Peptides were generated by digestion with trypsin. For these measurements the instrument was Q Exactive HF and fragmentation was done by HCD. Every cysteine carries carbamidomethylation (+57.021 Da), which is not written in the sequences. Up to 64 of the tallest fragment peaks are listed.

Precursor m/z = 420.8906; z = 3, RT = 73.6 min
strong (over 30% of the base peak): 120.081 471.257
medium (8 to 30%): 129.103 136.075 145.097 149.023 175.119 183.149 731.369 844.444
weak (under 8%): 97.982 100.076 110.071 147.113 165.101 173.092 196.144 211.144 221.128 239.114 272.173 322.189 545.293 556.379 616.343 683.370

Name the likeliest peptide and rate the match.
1. ATFPLDSEKPR	confident

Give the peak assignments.
120.081: imm F, 145.097: a2, 173.092: b2, 175.119: y1, 183.149: internal PL-CO, 211.144: internal PL, 272.173: y2, 471.257: y8(2+), 616.343: y5, 731.369: y6, 844.444: y7

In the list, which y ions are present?
y1, y2, y5, y6, y7 and y8.

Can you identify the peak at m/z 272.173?
The peak at m/z 272.173 is assigned to y2, which represents the last 2 residues (PR), charge 1+.

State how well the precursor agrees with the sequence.
Since the calculated m/z is 420.8909, the error works out to -0.8 ppm.